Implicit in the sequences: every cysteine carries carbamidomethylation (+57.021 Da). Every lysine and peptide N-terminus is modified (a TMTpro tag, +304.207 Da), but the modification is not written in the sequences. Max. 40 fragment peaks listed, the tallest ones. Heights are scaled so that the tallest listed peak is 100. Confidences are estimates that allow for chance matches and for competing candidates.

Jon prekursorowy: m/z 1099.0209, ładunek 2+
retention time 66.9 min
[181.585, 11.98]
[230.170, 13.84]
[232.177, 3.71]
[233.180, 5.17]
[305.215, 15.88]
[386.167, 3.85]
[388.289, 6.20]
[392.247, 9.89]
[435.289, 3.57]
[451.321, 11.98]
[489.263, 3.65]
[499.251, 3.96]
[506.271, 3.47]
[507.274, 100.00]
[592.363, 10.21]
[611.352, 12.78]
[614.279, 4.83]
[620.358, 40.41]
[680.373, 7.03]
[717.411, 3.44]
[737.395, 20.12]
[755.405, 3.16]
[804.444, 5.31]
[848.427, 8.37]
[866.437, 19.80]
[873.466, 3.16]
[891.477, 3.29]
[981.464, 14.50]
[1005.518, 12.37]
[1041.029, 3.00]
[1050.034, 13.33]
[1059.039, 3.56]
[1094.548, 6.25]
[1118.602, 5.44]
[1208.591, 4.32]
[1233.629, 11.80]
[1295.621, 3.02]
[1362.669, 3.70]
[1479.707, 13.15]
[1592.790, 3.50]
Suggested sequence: SDLPSSNIDEGS[+79.9663]CK
Match confidence: near certain
Elemental formula: C75[13C]14H148N19[15N]4O36PS
Calculated monoisotopic mass: 2196.0267 Da
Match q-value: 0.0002
Taxon: Plasmodium falciparum
Annotation:
507.27	b2
620.36	b3
737.40	y4-H3PO4
866.44	y5-H3PO4
305.22	whole tag
981.46	y6-H3PO4
1050.03	precursor-H3PO4^2+
1479.71	y11-H3PO4
611.35	y2
1005.52	b7
451.32	y1
1233.63	b9
592.36	a3
392.25	b1
680.37	y3-H3PO4
1094.55	y7-H3PO4
1118.60	b8
804.44	b5
614.28	internal-PSSNID
1208.59	y8-H3PO4
499.25	internal-PSSNI
386.17	internal-PSSN
1362.67	b10
489.26	b2-H2O
1592.79	y12-H3PO4
717.41	b4
891.48	b6
873.47	b6-H2O
1295.62	y9-H3PO4

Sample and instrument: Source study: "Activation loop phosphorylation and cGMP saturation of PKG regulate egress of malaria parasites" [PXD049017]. The sample was obtained from Plasmodium falciparum 3D7. The protease here was trypsin. The peptide ions were fragmented by HCD; the mass spectrometer was Orbitrap Eclipse.